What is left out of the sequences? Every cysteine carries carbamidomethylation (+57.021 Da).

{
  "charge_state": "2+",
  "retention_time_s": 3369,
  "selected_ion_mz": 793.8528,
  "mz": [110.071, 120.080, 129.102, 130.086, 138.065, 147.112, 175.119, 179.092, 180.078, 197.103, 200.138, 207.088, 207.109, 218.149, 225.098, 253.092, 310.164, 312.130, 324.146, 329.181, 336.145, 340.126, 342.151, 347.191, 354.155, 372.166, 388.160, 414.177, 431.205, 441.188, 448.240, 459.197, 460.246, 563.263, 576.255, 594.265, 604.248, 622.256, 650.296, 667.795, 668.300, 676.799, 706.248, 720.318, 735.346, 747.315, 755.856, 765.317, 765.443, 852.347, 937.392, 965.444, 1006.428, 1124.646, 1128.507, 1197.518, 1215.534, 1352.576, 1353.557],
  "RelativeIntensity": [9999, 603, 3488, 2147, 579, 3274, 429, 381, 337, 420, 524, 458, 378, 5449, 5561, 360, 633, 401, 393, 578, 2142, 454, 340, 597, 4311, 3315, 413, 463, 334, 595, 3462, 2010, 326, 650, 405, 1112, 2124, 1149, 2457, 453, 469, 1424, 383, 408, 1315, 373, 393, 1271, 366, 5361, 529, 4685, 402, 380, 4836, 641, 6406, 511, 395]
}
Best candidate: FSHSYLSDSDTEAK, 99%
Modifications: none; Molecular formula: C68H99N17O27; Error: +0.9 ppm; Explained intensity: 90%; Order not fixed by the main ion series: none
Peak assignments: 110.071 [imm. H], 120.080 [imm. F], 129.102 [y1-H2O], 130.086 [y1-NH3], 147.112 [y1], 197.103 [SH-CO internal], 200.138 [y2-H2O], 207.088 [SH-H2O internal], 207.109 [a2], 218.149 [y2], 225.098 [SH internal], 312.130 [SHS internal], 329.181 [y3-H2O], 347.191 [y3], 354.155 [b3-H2O], 372.166 [b3], 388.160 [HSY internal], 431.205 [a4], 441.188 [b4-H2O], 448.240 [y4], 459.197 [b4], 563.263 [y5], 594.265 [a5], 604.248 [b5-H2O], 622.256 [b5], 650.296 [y6], 667.795 [y12-H2O 2+], 668.300 [y12-NH3 2+], 676.799 [y12 2+], 720.318 [y13 2+], 735.346 [b6], 747.315 [y7-H2O], 765.317 [y7], 852.347 [y8], 937.392 [b8], 965.444 [y9], 1006.428 [b9-H2O], 1128.507 [y10], 1197.518 [y11-H2O], 1215.534 [y11], 1352.576 [y12]

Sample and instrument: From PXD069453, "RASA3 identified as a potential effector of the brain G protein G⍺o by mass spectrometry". This one is from Mus musculus. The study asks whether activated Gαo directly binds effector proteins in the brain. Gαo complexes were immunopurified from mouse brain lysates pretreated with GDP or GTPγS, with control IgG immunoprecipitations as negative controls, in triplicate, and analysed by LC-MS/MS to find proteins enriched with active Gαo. The sample: material: whole brain lysate immunoprecipitate; treatment: control IgG IP; extract: gel plug in-gel tryptic digest. Proteins were digested with trypsin. These spectra were measured on Q Exactive Plus.